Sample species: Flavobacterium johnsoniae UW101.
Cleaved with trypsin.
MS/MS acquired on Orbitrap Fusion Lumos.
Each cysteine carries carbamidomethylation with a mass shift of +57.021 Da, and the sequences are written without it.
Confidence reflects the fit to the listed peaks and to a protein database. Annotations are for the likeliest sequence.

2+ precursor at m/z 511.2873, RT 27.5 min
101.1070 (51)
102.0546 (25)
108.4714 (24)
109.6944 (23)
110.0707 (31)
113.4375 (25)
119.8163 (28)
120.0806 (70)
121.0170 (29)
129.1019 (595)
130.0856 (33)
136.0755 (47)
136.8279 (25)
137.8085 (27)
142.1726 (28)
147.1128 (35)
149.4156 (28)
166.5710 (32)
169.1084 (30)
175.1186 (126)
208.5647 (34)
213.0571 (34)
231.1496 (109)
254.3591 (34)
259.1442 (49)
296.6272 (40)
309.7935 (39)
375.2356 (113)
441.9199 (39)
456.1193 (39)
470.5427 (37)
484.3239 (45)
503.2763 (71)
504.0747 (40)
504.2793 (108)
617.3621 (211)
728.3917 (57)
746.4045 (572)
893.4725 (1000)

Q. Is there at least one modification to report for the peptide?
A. Nope.

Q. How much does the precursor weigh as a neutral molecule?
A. The calculation (m/z − 1.00728) × 2 returns 1020.560 Da.

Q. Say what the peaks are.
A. y1 +R (175.1186), y3 +SL (375.2356), y4 +E (504.2793), y5 +L (617.3621), y6 +E (746.4045), y7 +F (893.4725), y6-H2O (728.3917), b2-NH3 (259.1442), a1 (101.1070), immonium E (102.0546), immonium F (120.0806)

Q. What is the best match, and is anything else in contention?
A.
* KFELESLR 0.99

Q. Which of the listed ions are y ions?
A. y1, y3, y4, y5, y6 and y7.

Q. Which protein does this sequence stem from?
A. GAF domain-containing protein (Fjoh_4927, A5FA41), residues 501 to 508.